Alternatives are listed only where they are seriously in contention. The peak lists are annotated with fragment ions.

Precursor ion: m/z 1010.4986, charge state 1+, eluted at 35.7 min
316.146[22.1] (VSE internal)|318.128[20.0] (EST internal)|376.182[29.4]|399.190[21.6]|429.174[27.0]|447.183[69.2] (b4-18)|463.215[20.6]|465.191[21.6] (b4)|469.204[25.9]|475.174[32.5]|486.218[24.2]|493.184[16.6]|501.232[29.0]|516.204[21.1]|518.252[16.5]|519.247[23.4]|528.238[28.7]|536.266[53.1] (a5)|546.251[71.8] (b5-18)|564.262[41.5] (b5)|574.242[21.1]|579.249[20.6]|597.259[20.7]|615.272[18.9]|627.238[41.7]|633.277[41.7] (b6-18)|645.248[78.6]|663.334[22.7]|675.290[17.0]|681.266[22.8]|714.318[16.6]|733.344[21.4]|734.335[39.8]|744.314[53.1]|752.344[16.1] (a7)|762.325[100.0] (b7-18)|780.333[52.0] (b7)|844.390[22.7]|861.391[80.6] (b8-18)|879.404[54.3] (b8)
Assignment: FESTVSEVL [99%]
Modifications: none | Elemental formula: C45H71N9O17 | Theoretical neutral mass: 1009.4968 Da | Error: -5.4 ppm | Share of listed intensity explained: 47% | Backbone bonds with an ion: 4 of 8 | Protein match: Calmodulin-regulated spectrin-associated protein 2 (CAMSAP2, Q08AD1) | Residues: 1076-1084 | Order taken from the database: F1-T4, S6-E7

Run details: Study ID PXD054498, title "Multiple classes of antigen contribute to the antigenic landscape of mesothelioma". Organism(s): Homo sapiens. Sample details: material: pleural effusion cells; clinical group: epithelioid malignant pleural mesothelioma; extract: HLA class I peptides (W6/32 immunoprecipitation). Protease digestion: not performed. The mass spectrometer was Bruker Daltonics timsTOF series.